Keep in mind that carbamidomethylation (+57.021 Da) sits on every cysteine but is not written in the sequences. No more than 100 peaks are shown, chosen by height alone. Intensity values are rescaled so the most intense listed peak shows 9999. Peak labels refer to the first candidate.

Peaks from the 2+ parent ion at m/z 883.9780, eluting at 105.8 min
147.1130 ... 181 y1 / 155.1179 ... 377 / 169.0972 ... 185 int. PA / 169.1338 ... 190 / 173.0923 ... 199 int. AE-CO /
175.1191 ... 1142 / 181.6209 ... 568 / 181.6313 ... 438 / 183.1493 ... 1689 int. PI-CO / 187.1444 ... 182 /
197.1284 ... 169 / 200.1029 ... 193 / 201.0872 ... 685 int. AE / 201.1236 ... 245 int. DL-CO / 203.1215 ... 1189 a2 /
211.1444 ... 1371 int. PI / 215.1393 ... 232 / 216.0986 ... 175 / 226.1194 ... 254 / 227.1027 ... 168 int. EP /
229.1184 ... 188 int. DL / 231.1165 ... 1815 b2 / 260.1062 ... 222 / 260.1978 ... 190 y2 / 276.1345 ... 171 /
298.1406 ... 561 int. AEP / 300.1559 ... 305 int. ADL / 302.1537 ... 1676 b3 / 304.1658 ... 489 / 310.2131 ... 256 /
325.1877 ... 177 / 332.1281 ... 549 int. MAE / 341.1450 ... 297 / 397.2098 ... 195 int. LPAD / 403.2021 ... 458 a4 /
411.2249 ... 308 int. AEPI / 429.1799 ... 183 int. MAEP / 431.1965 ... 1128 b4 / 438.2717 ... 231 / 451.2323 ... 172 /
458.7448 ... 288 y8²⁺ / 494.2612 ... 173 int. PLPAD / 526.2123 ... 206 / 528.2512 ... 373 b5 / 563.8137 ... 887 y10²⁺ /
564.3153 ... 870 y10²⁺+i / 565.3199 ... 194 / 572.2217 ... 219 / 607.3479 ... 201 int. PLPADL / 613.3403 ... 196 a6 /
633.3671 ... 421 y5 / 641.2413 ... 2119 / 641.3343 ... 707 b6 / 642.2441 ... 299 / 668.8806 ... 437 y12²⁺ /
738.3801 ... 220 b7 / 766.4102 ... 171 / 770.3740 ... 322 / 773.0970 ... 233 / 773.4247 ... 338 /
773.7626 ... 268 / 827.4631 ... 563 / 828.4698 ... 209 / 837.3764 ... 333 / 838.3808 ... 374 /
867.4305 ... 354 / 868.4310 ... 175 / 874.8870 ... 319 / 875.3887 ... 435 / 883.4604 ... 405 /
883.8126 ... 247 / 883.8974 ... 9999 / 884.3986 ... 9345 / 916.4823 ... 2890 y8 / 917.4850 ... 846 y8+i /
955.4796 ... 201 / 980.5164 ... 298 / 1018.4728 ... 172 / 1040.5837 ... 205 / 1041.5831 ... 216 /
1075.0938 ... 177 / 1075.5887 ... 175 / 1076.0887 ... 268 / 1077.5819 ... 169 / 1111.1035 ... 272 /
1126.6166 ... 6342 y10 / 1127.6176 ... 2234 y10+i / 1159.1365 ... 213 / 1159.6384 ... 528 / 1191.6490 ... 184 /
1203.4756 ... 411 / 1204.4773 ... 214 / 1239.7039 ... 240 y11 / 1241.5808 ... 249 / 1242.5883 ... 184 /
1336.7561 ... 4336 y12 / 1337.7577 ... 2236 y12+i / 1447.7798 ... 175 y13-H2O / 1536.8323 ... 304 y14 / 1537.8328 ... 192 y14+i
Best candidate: VMAEPIPLPADLMELK [confident]
Modified residues: none | Formula: C80H135N17O23S2 | Mass error: +3.2 ppm | Matched intensity: 51% | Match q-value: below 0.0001 | Observed mass: 1765.941 Da

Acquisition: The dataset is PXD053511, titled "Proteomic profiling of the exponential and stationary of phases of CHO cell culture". Taxon: Cricetulus griseus. Sample details: strain: CHO-K1GS (non-antibody producing); material: cell pellet; medium: CD FortiCHO with 4 mM L-glutamine; treatment: cycloheximide before harvest; dose: 100 µg/ml for 5 min; time: 96 h (exponential phase). Peptides were produced with trypsin as the protease. Instrument: Orbitrap Eclipse (fragmentation by HCD).